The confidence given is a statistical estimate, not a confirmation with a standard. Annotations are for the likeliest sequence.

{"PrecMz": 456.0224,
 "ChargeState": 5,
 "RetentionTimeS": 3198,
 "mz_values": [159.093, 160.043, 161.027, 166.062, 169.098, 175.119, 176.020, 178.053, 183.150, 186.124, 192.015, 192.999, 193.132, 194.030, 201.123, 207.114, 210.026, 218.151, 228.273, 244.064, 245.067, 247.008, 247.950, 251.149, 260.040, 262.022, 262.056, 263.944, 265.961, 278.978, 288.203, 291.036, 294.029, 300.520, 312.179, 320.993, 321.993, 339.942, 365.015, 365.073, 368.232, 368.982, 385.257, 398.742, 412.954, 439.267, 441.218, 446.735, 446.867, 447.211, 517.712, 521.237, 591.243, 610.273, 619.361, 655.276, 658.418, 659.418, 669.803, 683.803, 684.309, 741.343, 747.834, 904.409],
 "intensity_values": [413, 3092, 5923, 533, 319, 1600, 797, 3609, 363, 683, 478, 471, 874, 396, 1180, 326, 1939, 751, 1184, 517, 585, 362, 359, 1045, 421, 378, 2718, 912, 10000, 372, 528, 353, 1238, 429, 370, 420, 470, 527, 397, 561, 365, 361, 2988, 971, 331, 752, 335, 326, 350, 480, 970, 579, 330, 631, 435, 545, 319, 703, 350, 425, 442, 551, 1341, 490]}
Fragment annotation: 175.119 (y1); 288.203 (y2); 385.257 (y3); 193.132 (y3 2+); 619.361 (y5); 186.124 (b2); 610.273 (b12 2+); 683.803 (b13 2+); 747.834 (b15 2+); 368.232 (y3-NH3); 439.267 (y4-NH3); 169.098 (b2-NH3); 684.309 (b13 2+ isotope)
Best match: GKPSC(cam)HSGHVGDFAGYYAPIR 0.90
Elemental formula: C101H146N30O29S
Precursor mass error: +7.2 ppm
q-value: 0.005
Stretches of unproven order: G1-K2, P3-D12, A14-G15, Y17-A18

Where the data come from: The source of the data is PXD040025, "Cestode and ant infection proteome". Source species: Temnothorax nylanderi. Peptides were produced with trypsin as the protease. MS instrument: Q Exactive HF | fragmentation: HCD.